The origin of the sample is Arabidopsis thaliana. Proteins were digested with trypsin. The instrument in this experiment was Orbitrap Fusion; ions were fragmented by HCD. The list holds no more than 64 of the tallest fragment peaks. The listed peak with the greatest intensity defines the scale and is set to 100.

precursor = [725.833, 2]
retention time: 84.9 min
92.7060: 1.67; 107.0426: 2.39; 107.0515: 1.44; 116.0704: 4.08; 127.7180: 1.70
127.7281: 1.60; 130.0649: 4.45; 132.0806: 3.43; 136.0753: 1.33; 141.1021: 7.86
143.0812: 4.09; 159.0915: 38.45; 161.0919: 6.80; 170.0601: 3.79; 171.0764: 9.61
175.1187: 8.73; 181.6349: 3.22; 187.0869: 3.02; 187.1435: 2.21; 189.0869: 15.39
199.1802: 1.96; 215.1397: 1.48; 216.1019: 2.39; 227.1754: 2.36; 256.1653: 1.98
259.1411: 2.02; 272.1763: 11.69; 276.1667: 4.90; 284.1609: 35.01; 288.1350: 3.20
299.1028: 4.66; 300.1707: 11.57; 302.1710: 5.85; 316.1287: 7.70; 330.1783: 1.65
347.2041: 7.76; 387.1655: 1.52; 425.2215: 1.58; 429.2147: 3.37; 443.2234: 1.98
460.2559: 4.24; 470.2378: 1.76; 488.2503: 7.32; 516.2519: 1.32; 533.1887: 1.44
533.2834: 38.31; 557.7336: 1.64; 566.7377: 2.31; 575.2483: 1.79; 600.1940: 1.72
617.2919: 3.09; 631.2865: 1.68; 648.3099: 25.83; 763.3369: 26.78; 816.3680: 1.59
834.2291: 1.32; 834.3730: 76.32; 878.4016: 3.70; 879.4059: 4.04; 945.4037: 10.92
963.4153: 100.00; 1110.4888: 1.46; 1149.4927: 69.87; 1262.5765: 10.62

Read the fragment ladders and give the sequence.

Converting the precursor at m/z 725.833 (2+) to neutral mass gives 1449.651 Da.

With water plus a proton (19.018) as the starting point, the y ladder from the C-terminus reads:
y1 175.1187: +156.1009 = R
y2 276.1667: +101.0480 = T
y3 347.2041: +71.0374 = A
y4 533.2834: +186.0793 = W
y5 648.3099: +115.0265 = D
y6 763.3369: +115.0270 = D
y7 834.3730: +71.0361 = A
y8 963.4153: +129.0423 = E
y9 1149.4927: +186.0774 = W
y10 1262.5765: +113.0838 = L/I
Delta mass, final y ion to intact peptide (MH+): 188.08 = possibly S + T

b series (read from the N-terminus; start 1.007, a proton):
b2 189.0869: +188.0796 = possibly G + M, or S + T
b3 302.1710: +113.0841 = L/I
b4 488.2503: +186.0793 = W
b5 617.2919: +129.0416 = E

These singly charged ions give only part of the sequence: <gap 188.0796>LWEADDWATR. I and L are not distinguished.

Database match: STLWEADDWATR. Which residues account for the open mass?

188.0796 Da is ST, whose residues add up to 188.080.
Total: 1449.652 Da calculated, 1449.651 Da from the precursor.

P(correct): 0.99
Matched peaks: 963.4153 -> y8; 834.3730 -> y7; 1149.4927 -> y9; 159.0915 -> imm(W); 533.2834 -> y4; 284.1609 -> b3-H2O; 763.3369 -> y6; 648.3099 -> y5; 189.0869 -> b2; 272.1763 -> internal LW-CO; 300.1707 -> internal LW; 945.4037 -> y8-H2O; 1262.5765 -> y10; 171.0764 -> b2-H2O; 175.1187 -> y1; 347.2041 -> y3; 316.1287 -> internal WE; 488.2503 -> b4; 161.0919 -> a2; 302.1710 -> b3; 276.1667 -> y2; 460.2559 -> a4; 429.2147 -> internal LWE; 288.1350 -> internal WE-CO; 617.2919 -> b5; 566.7377 -> y9-NH3^2; 187.1435 -> internal TL-CO; 259.1411 -> y2-NH3; 575.2483 -> y9^2; 470.2378 -> b4-H2O; 631.2865 -> y5-NH3; 330.1783 -> y3-NH3; 816.3680 -> y7-H2O; 387.1655 -> internal WEA; 215.1397 -> internal TL; 516.2519 -> y4-NH3